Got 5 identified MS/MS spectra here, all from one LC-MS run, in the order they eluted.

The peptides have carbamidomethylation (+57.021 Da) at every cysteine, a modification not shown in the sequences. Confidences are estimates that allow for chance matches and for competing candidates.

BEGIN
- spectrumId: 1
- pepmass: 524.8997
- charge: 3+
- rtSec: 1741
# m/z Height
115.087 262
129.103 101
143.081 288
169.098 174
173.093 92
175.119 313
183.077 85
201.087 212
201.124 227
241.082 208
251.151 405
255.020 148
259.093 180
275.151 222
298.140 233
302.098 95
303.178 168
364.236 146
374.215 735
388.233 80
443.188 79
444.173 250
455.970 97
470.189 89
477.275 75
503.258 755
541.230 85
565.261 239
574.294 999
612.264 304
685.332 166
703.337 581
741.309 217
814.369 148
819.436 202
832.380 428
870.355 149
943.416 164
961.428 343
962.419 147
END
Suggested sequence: AAEGDPAEEEAEAQR
Estimated probability: 99%
Formula: C62H97N19O29
Error: +4.6 ppm
Matched intensity: 80%
Precursor neutral mass: 1571.677 Da
Order taken from the database: E3-D5
Assigned peaks:
y1 175.119
y2 303.178
y3 374.215
y4 503.258
y5 574.294
y6 703.337
y7 832.380
y8 961.428
y10(2+) 565.261
b2 143.081
b5 444.173
b6 541.230
b7 612.264
b8 741.309
b9 870.355
y6-H2O 685.332
y7-H2O 814.369
y8-H2O 943.416
a2 115.087
internal PA 169.098
internal AE-CO 173.093
internal AE-H2O 183.077
internal AE 201.087
internal EE-H2O 241.082
internal EE 259.093
internal PAE 298.140
internal EGD 302.098

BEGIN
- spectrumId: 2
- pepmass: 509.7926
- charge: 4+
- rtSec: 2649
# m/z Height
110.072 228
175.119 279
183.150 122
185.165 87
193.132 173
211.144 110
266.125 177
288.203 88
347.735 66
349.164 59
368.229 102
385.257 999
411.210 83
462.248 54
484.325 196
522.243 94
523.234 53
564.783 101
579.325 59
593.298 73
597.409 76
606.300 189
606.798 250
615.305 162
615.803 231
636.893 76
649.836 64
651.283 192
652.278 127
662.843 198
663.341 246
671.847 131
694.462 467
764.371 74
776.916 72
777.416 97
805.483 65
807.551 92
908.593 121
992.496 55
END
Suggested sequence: HQQQELVGAHTIPLVPLR
Estimated probability: 99%
Formula: C91H150N28O25
Error: +4.2 ppm
Matched intensity: 87%
Precursor neutral mass: 2035.141 Da
Order taken from the database: H1-Q2, V7-H10
Assigned peaks:
y1 175.119
y2 288.203
y3 385.257
y3(2+) 193.132
y4 484.325
y5 597.409
y6 694.462
y6(2+) 347.735
y7 807.551
y8 908.593
y12(2+) 636.893
b2 266.125
b4 522.243
b5 651.283
b6 764.371
b10(2+) 564.783
b11(2+) 615.305
b12(2+) 671.847
b14(2+) 776.916
y3-NH3 368.229
b11-H2O(2+) 606.300
b11-NH3(2+) 606.798
b12-H2O(2+) 662.843
b12-NH3(2+) 663.341
internal IP-CO 183.150
internal IP 211.144
imm H 110.072
b11(2+) iso1 615.803
b14(2+) iso1 777.416

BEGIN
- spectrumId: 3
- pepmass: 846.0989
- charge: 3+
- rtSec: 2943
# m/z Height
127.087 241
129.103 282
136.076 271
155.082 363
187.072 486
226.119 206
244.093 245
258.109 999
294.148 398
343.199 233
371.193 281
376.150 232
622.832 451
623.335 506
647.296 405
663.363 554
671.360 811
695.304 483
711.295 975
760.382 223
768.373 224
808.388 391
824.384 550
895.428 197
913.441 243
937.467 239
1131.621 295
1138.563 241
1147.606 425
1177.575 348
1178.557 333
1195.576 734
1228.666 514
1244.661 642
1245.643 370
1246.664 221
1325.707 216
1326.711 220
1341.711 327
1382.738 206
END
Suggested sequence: GEALGGGGGSLGPGAGPPPLLLGSASDM[Oxidation]K
Estimated probability: 90%
Formula: C108H178N30O38S
Error: +4.3 ppm
Matched intensity: 66%
Precursor neutral mass: 2535.275 Da
Order taken from the database: G1-E2, G5-G12, P13-G16, P19-L20, G23-D27, M28-K29
Assigned peaks:
y2 294.148
y7 711.295
y8 824.384
y9 937.467
y11 1147.606
y12 1244.661
y12(2+) 622.832
y13 1341.711
y13(2+) 671.360
b2 187.072
b3 258.109
b4 371.193
b12 913.441
b16 1195.576
y1-H2O 129.103
y7-CH4SO 647.296
y8-CH4SO 760.382
b12-H2O 895.428
a4 343.199
internal GP-CO 127.087
internal GP 155.082
internal PGA 226.119
y12(2+) iso1 623.335

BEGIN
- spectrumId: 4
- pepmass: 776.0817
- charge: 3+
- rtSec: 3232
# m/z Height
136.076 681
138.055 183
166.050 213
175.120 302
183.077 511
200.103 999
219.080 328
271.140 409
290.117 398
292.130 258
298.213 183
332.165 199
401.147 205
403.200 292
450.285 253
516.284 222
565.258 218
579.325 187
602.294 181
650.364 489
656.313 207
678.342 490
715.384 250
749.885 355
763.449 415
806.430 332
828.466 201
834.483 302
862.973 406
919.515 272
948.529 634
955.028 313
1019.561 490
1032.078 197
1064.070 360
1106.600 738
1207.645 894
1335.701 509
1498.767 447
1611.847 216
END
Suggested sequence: AQAM[Oxidation]ALLLYQTSANALAEFKR
Estimated probability: 99%
Formula: C103H168N28O31S
Error: +3.5 ppm
Matched intensity: 88%
Precursor neutral mass: 2325.223 Da
Order taken from the database: A1-Q2, F19-K20
Assigned peaks:
y1 175.120
y3 450.285
y4 579.325
y5 650.364
y6 763.449
y7 834.483
y8 948.529
y9 1019.561
y10 1106.600
y11 1207.645
y12 1335.701
y13 1498.767
y13(2+) 749.885
y14 1611.847
y14(2+) 806.430
y15(2+) 862.973
y16(2+) 919.515
y17(2+) 955.028
y19(2+) 1064.070
b2 200.103
b3 271.140
b6 602.294
b7 715.384
b8 828.466
b2-NH3 183.077
b4-NH3 401.147
internal AM[Oxidation] 219.080
internal AM[Oxidation]A 290.117
internal YQ 292.130
internal ALL 298.213
internal M[Oxidation]AL 332.165
internal AM[Oxidation]AL 403.200
imm Y 136.076

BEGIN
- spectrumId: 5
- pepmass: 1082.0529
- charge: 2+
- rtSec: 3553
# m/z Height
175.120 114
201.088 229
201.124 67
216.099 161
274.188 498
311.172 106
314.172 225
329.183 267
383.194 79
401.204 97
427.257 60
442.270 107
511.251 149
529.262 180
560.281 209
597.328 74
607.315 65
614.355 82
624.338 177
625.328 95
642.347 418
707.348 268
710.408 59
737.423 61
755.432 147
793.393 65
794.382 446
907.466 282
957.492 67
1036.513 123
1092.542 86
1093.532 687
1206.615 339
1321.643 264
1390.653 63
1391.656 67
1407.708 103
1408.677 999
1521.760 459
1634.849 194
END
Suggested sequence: AELSQLISDLGELSFGNDVR
Estimated probability: 99%
Formula: C93H151N25O34
Error: +2.6 ppm
Matched intensity: 93%
Precursor neutral mass: 2162.091 Da
Order taken from the database: A1-E2, G16-D18
Assigned peaks:
y1 175.120
y2 274.188
y5 560.281
y6 707.348
y7 794.382
y8 907.466
y9 1036.513
y10 1093.532
y11 1206.615
y12 1321.643
y13 1408.677
y14 1521.760
y15 1634.849
b2 201.088
b3 314.172
b4 401.204
b5 529.262
b6 642.347
b7 755.432
b9 957.492
y13-H2O 1390.653
y13-NH3 1391.656
b4-H2O 383.194
b5-H2O 511.251
b6-H2O 624.338
b7-H2O 737.423
a6 614.355
internal LS 201.124
internal SQ 216.099
internal LSQ-H2O 311.172
internal LSQ 329.183
internal LSQL 442.270

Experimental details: Source species: Homo sapiens. Proteins were proteolysed with trypsin. The technique used to fragment the peptides was HCD.